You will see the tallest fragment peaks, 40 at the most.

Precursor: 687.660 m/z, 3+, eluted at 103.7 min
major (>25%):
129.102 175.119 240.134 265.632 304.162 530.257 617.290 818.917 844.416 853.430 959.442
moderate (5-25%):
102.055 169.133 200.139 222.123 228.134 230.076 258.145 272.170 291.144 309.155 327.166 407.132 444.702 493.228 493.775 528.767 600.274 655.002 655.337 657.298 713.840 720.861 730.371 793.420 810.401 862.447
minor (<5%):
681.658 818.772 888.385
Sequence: EKS[+79.9663]PVREPVDNLSPEER
Conf.: 99%
Molecular formula: C83H138N25O34P | Calculated monoisotopic mass: 2059.9576 Da | Explained intensity: 78% | Backbone bonds with an ion: 10 of 16 | Protein match: Probable RNA-binding protein 23 (RBM23, Q86U06) | Neutral mass: 2059.958 Da
Fragment matches: y1+ (175.119) | y2+ (304.162) | y4+ (530.257) | y4++ (265.632) | y5+ (617.290) | y6+ (730.371) | y7+ (844.416) | y8+ (959.442) | y12++ (720.861) | y14++ (818.917) | b2+ (258.145) | y14-NH3++ (810.401) | y15-H3PO4++ (853.430) | b2-H2O+ (240.134) | b3-H3PO4+ (327.166) | b3-H2O+ (407.132) | b7-H2O++ (444.702) | b8-H2O++ (493.228) | b11-H2O++ (657.298) | b12-H2O++ (713.840) | a1+ (102.055) | prec-H3PO4+++ (655.002) | prec-H2O+++ (681.658) | int(NL-CO) (200.139) | int(NL) (228.134) | int(DN) (230.076) | prec-H3PO4+++ isotope (655.337)

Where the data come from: The sample derives from Homo sapiens. Sample details: health: multiple myeloma; strain: AMO-1; extract: phosphopeptide enrichment (Fe3+-IMAC). Protease used: trypsin. The mass spectrometer used was Q Exactive Plus, with HCD as the fragmentation method.